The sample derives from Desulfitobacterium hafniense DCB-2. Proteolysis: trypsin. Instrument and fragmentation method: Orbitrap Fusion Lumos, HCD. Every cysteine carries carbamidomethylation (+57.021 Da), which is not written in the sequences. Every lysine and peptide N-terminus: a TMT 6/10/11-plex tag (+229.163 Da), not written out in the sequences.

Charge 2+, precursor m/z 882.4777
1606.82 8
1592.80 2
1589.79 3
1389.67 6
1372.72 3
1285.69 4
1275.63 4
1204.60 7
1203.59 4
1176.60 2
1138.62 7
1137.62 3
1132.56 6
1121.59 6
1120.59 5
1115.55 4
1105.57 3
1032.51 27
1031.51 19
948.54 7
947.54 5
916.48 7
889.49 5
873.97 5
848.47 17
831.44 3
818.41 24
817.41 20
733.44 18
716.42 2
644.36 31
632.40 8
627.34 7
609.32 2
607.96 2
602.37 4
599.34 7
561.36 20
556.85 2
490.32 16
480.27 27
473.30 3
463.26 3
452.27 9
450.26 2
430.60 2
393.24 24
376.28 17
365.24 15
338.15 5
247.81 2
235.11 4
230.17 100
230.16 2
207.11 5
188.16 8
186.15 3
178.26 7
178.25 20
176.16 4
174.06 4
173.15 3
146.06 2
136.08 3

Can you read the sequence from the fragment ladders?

Precursor neutral mass is 1762.941 Da (m/z 882.4777, charge state 2+).

Start at 19.018 (water plus a proton) and follow the y series from the C-terminus:
y1 376.28: +357.26 = K(+229.16)
y2 490.32: +114.04 = N
y3 561.36: +71.04 = A
y4 632.40: +71.04 = A
y5 733.44: +101.04 = T
y6 848.47: +115.03 = D
y7 947.54: +99.07 = V
y8 1137.62: +190.08 = W(+3.99)
End of the y ladder to MH+: 626.33 = an open gap

The b-ion series, read from the N-terminus, with a start of 1.007 (one proton):
b1 393.24: +392.23 = Y with the terminal +229.16
b2 480.27: +87.03 = S
b3 627.34: +147.07 = F
b4 817.41: +190.07 = W(+3.99)
b5 916.48: +99.07 = V
b6 1031.51: +115.03 = D
b7 1132.56: +101.05 = T
b8 1203.59: +71.03 = A
MH+ minus water minus the last b ion: 542.35 = an open gap

The peptide assignment is YSFW(+3.99)VDTAANK, for which the calculated mass is 1762.930 Da.

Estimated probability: 0.90
Fragment annotation: 136.08 (imm. Y), 207.11 (internal-SF-CO), 230.17 (intact tag), 235.11 (internal-SF), 338.15 (internal-FW(+3.99)), 365.24 (a1), 376.28 (y1), 393.24 (b1), 452.27 (a2), 473.30 (y2-NH3), 480.27 (b2), 490.32 (y2), 561.36 (y3), 599.34 (a3), 609.32 (b3-H2O), 627.34 (b3), 632.40 (y4), 716.42 (y5-NH3), 733.44 (y5), 817.41 (b4), 831.44 (y6-NH3), 848.47 (y6), 916.48 (b5), 947.54 (y7), 1031.51 (b6), 1120.59 (y8-NH3), 1121.59 (y8-NH3 13C), 1132.56 (b7), 1137.62 (y8), 1203.59 (b8)